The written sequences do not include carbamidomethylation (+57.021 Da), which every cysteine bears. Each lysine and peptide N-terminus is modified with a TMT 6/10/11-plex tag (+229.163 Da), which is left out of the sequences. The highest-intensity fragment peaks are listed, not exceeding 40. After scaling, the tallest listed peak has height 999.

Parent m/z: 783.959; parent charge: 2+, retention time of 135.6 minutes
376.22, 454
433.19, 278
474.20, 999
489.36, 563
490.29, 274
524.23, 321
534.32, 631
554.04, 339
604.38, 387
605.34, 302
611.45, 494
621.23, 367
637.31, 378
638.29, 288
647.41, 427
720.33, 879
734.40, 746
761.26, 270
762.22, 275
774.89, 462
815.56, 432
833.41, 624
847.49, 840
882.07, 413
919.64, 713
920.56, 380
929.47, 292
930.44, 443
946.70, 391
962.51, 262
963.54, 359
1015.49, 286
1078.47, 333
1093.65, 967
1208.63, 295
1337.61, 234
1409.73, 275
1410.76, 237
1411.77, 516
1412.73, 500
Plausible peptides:
1. EDFVLSITGK - 0.99
Elemental formula: C66[13C]8H121N13[15N]2O21 | Matched intensity: 50% | Backbone bonds with an ion: 9 of 9 | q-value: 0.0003 | Species: Homo sapiens | Measured neutral mass: 1565.903 Da | Residues whose order the peaks leave open: none
Peak identities: 376.22 [y1]; 433.19 [y2]; 474.20 [b2]; 534.32 [y3]; 621.23 [b3]; 647.41 [y4]; 720.33 [b4]; 734.40 [y5]; 774.89 [p-H2O²⁺]; 833.41 [b5]; 847.49 [y6]; 929.47 [y7-NH3]; 946.70 [y7]; 1015.49 [b7-H2O]; 1093.65 [y8]; 1208.63 [y9]

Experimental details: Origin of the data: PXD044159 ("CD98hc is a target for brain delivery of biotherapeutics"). Biological source: Homo sapiens. Proteins were proteolysed with trypsin. Measured on Orbitrap Fusion (CID). Expect fragment mass errors of up to 0.5 m/z.